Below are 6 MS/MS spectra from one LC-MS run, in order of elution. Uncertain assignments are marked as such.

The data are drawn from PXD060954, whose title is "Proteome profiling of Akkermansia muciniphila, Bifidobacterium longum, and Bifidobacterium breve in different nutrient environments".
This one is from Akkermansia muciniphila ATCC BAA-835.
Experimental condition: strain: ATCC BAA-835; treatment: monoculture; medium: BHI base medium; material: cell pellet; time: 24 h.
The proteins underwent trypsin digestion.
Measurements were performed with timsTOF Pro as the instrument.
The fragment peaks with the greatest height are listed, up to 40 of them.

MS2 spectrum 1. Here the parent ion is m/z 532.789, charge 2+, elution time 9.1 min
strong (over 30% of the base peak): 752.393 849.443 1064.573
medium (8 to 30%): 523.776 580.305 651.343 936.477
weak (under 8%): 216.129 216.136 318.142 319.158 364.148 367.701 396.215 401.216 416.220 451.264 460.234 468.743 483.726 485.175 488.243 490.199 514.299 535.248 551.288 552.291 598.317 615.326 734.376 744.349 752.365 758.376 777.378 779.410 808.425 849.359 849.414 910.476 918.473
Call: KSPTAEYIR [0.99]
Backbone bonds with an ion: 7 of 8
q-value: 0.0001
Species: Akkermansia muciniphila
Measured neutral mass: 1063.563 Da
Residues whose order the peaks leave open: I8-R9
Annotation:
1064.57  precursor
849.44  y7
752.39  y6
936.48  y8
651.34  y5
580.31  y4
918.47  y8-H2O
451.26  y3
468.74  y8(2+)
416.22  y7-H2O(2+)
734.38  y6-H2O
216.14  b2
777.38  b7
364.15  internal-AEY
460.23  y8-NH3(2+)

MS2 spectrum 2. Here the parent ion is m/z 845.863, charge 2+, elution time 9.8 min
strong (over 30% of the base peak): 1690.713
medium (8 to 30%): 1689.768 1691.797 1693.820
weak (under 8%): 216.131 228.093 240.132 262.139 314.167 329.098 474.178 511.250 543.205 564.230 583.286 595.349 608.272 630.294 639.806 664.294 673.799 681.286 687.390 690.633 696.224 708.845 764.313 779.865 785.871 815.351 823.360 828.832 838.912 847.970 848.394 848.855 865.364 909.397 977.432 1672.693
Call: [Gln->pyro-Glu]-QADDDKGITTC[Carbamidomethyl]PAC[Carbamidomethyl]R [0.60]; alternatively other [0.40]
Measured neutral mass: 1689.711 Da
Annotation:
1690.71  precursor
865.36  y7
764.31  y6
639.81  y11(2+)
909.40  b9-H2O

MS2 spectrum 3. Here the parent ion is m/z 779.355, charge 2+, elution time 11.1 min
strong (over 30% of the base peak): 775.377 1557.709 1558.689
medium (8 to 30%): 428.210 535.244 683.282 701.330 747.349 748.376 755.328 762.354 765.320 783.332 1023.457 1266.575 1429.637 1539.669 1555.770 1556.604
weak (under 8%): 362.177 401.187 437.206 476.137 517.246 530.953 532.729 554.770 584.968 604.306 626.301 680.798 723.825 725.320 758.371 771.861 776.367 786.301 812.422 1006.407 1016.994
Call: GAYGSVM[Oxidation]TPEQVM[Oxidation]R [0.90]
Backbone bonds with an ion: 4 of 13
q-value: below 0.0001
Species: Akkermansia muciniphila
Measured neutral mass: 1556.695 Da
Residues whose order the peaks leave open: G1-A2, G4-V6, M7-T8, P9-R14
Annotation:
775.38  y6
1429.64  y12
1266.58  y11
783.33  b8
535.24  b6
765.32  b8-H2O
747.35  precursor-CH4SO(2+)
1023.46  y8
812.42  y7-CH4SO

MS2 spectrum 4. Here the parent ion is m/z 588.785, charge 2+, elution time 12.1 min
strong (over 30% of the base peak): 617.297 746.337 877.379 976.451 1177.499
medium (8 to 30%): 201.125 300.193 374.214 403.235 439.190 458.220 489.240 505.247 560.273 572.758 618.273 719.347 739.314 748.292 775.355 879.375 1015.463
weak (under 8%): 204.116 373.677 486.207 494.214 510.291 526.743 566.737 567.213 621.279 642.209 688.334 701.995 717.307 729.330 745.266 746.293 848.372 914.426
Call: SLVMEGADGAAR [0.99]
Backbone bonds with an ion: 7 of 11
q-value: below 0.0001
Species: Akkermansia muciniphila
Measured neutral mass: 1175.555 Da
Residues whose order the peaks leave open: S1-L2, G9-R12
Annotation:
746.34  y8
877.38  y9
617.30  b6
976.45  y10
201.13  b2
560.27  b5
489.24  y5
439.19  y9(2+)
374.21  y4
300.19  b3
373.68  y8(2+)
688.33  b7
Further peaks fit a co-eluting peptide: HFSNMETHGVDWGSR [z=3] - b4 486.21, y4 505.25, y6 719.35, b6 746.29

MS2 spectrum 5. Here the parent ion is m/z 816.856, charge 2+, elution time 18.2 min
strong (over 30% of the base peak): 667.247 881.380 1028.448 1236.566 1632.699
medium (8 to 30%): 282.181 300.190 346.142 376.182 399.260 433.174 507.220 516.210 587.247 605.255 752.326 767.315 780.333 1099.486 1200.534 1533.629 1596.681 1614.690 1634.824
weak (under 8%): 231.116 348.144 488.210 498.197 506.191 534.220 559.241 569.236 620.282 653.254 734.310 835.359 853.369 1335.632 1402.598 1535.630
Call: VMDSTAFTLC[Carbamidomethyl]MDNK [0.99]
Backbone bonds with an ion: 11 of 13
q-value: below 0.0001
Species: Akkermansia muciniphila
Measured neutral mass: 1631.697 Da
Residues whose order the peaks leave open: D12-K14
Annotation:
1632.70  precursor
1028.45  y8
667.25  y5
881.38  y7
780.33  y6
1099.49  y9
605.26  b6
346.14  b3
507.22  y4
587.25  b6-H2O
752.33  b7
516.21  b5-H2O
767.32  y13(2+)
433.17  b4
1200.53  y10
376.18  y3
1533.63  y13
534.22  b5
853.37  b8
835.36  b8-H2O
231.12  b2
1402.60  y12
734.31  b7-H2O

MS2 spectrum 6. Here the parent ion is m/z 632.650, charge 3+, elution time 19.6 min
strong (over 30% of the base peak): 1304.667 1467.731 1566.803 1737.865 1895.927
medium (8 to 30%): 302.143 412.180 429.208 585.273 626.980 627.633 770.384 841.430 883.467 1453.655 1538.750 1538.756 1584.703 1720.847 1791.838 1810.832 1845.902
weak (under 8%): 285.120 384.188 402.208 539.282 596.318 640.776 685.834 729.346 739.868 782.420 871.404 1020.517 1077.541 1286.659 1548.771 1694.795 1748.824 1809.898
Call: SAGNVYNLGHTEFFLAR [0.99]
Backbone bonds with an ion: 8 of 16
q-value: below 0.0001
Species: Akkermansia muciniphila
Measured neutral mass: 1894.928 Da
Residues whose order the peaks leave open: S1-A2, G3-N4, N7-L8, E12-R17
Annotation:
1467.73  y12
1737.87  y15
1566.80  y13
1895.93  precursor
1304.67  y11
1720.85  y15-NH3
883.47  y7
429.21  b5
626.98  precursor-NH3(3+)
412.18  b5-NH3
1020.52  y8
782.42  y6
539.28  y9(2+)
1548.77  y13-H2O
1286.66  y11-H2O
1077.54  y9